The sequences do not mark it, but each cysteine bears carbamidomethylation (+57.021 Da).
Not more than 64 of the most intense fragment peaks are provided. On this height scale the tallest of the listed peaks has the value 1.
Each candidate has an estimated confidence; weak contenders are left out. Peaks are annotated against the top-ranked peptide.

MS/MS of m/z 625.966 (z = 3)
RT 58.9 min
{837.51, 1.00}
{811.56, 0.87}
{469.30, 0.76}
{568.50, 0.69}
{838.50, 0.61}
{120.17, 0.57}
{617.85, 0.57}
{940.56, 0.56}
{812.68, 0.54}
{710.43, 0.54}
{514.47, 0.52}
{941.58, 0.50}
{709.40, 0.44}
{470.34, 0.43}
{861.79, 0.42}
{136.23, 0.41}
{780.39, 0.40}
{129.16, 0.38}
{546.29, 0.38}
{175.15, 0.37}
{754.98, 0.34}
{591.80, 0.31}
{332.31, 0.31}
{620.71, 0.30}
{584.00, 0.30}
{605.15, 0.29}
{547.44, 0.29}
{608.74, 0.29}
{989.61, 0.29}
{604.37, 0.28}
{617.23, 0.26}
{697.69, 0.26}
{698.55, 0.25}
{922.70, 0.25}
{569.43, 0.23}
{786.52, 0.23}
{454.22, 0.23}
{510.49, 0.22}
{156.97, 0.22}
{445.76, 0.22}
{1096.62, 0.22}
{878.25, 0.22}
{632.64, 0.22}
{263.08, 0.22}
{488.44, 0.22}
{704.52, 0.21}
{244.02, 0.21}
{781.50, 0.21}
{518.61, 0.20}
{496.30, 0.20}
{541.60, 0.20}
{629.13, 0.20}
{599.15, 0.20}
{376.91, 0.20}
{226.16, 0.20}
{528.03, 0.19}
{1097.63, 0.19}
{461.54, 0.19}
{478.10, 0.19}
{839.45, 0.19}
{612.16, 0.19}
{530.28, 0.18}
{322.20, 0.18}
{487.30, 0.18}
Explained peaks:
  175.15 y(1) +R
  322.20 y(2) +F
  469.30 y(3) +F
  568.50 y(4) +V
  811.56 y(6) +NE
  940.56 y(7) +E
  1096.62 y(9) +GV
  546.29 b(6)
  709.40 b(7) +Y
  780.39 b(8) +A
  837.51 b(9) +G
  704.52 b(14)++
  129.16 a(1)
  120.17 F immonium
  136.23 Y immonium
  569.43 y(4) iso1
  781.50 b(8) iso1
  812.68 y(6) iso1
  838.50 b(9) iso1
  1097.63 y(9) iso1
Top candidate: RGMGSGYAGVENEVFFR, probability 99%
Modified residues: none
Monoisotopic mass: 1874.8734 Da
Intensity explained: 44%
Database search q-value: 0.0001
Neutral mass: 1874.876 Da

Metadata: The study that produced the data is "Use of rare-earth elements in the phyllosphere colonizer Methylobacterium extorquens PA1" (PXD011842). The biological source of the sample is Methylorubrum extorquens PA1. The sample: strain: PA1; material: bacterial cells; setting: in planta (Arabidopsis thaliana phyllosphere). Protease: trypsin. Setup: Orbitrap Fusion, HCD. MS2 resolution: low (0.5 m/z tolerance).